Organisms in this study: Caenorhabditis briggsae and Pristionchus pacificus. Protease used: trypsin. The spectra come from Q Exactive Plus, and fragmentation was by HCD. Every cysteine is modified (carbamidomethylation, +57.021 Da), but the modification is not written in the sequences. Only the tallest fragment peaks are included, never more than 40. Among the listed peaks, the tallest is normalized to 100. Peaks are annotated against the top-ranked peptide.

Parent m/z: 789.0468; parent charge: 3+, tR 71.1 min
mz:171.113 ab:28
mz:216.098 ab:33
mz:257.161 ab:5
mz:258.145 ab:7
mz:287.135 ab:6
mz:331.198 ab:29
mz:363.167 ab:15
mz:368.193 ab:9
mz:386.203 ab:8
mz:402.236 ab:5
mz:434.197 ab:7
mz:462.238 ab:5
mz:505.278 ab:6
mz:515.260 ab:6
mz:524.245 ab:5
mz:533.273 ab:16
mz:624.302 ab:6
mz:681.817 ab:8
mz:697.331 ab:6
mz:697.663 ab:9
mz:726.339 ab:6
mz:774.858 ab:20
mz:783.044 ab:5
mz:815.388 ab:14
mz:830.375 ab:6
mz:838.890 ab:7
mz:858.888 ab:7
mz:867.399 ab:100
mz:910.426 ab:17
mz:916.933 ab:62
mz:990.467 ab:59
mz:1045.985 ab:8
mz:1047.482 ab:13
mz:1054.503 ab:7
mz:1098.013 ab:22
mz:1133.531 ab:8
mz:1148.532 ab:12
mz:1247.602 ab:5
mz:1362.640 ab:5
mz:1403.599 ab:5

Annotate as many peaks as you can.
m/z 331.20: y_3 +PSK
m/z 402.24: y_4 +A
m/z 910.43: y_9
m/z 1047.48: y_10 +H
m/z 524.25: y_10++
m/z 1148.53: y_11 +T
m/z 1247.60: y_12 +V
m/z 624.30: y_12++
m/z 1362.64: y_13 +D
m/z 681.82: y_13++
m/z 774.86: y_14++ +W
m/z 838.89: y_15++ +Q
m/z 867.40: y_16++ +G
m/z 916.93: y_17++ +V
m/z 990.47: y_18++ +F
m/z 1054.50: y_19++ +Q
m/z 1098.01: y_20++ +S
m/z 1133.53: y_21++ +A
m/z 171.11: b_2 +VA
m/z 258.15: b_3 +S
m/z 386.20: b_4 +Q
m/z 533.27: b_5 +F
m/z 830.38: y_15-NH3++
m/z 858.89: y_16-NH3++
m/z 1045.99: y_19-NH3++
m/z 368.19: b_4-H2O
m/z 515.26: b_5-H2O
m/z 505.28: a_5
m/z 783.04: precursor-H2O+++
m/z 216.10: internal SQ
m/z 287.14: internal ASQ
m/z 363.17: internal SQF
m/z 462.24: internal SQFV

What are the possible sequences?
VASQFVGQWDVTHGSSYNAPSK
Reliability: very high, 99%

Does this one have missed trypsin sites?
None were missed.

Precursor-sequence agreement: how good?
The mass error is +2.2 ppm, as the calculated m/z is 789.0451.

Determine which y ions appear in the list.
y3, y4, y9, y10, y11, y12, y13, y14, y15, y16, y17, y18, y19, y20 and y21.